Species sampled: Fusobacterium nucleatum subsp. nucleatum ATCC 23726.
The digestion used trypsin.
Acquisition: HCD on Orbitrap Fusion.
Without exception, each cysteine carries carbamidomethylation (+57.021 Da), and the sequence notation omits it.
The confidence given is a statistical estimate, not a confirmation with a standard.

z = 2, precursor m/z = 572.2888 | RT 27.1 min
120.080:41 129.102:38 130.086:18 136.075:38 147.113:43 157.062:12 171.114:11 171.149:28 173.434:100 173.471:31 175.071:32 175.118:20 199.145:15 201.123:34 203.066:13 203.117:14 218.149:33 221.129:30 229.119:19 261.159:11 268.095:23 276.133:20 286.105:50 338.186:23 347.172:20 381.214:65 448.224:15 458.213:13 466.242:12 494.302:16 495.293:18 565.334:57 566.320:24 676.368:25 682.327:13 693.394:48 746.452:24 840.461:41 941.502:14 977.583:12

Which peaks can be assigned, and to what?
147.113: y1
218.149: y2
381.214: y3
494.302: y4
565.334: y5
693.394: y6
840.461: y7
941.502: y8
203.066: b2
129.102: y1-H2O
130.086: y1-NH3
201.123: y2-NH3
676.368: y6-NH3
286.105: b3-H2O
175.071: a2
276.133: internal FQ
347.172: internal FQA
120.080: imm F
136.075: imm Y

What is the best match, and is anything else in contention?
DSTFQAIYAK
ID confidence: secure, 99%

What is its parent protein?
N-acetyl sugar amidotransferase (HMPREF0397_1941, D5RFF6), residues 71 to 80.